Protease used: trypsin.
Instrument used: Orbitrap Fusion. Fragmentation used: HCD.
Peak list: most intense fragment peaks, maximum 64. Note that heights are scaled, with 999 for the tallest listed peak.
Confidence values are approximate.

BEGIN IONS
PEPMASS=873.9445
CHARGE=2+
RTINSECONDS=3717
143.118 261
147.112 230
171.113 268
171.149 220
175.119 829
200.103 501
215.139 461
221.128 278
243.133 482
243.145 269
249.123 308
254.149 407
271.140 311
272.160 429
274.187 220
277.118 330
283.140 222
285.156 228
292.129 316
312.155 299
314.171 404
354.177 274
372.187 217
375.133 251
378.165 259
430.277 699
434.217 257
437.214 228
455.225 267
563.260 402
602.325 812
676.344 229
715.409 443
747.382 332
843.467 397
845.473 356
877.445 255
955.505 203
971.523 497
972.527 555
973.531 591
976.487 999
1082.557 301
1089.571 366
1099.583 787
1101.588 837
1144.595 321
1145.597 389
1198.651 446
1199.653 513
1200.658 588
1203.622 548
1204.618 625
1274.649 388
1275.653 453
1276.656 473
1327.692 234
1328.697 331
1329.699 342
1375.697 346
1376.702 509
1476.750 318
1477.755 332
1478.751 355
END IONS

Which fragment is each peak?
175.119 [y1 +R], 434.217 [y3 +QM], 563.260 [y4 +E], 676.344 [y5 +I], 747.382 [y6 +A], 976.487 [y8 +TQ], 1089.571 [y9 +I], 1203.622 [y10 +N], 1274.649 [y11 +A], 1375.697 [y12 +T], 1476.750 [y13 +T], 200.103 [b3 +AAG], 271.140 [b4 +A], 372.187 [b5 +T], 354.177 [b5-H2O], 455.225 [b6-H2O], 243.145 [a4], 314.171 [int. AIE], 1204.618 [y10 iso1], 1275.653 [y11 iso1], 1276.656 [y11 iso2], 1376.702 [y12 iso1], 1477.755 [y13 iso1], 1478.751 [y13 iso2]

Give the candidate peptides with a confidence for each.
1. AAGATTANITQAIEQMR (very strong)

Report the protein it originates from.
Chaperone protein ClpB (clpB, P63285), residues 128 to 144.

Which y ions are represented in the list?
y1, y3, y4, y5, y6, y8, y9, y10, y11, y12 and y13.

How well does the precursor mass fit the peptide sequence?
Theoretical m/z 873.9438; mass error +0.8 ppm.

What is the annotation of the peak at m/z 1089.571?
m/z 1089.571 is due to y9, that is, the last 9 residues (ITQAIEQMR), charge 1+.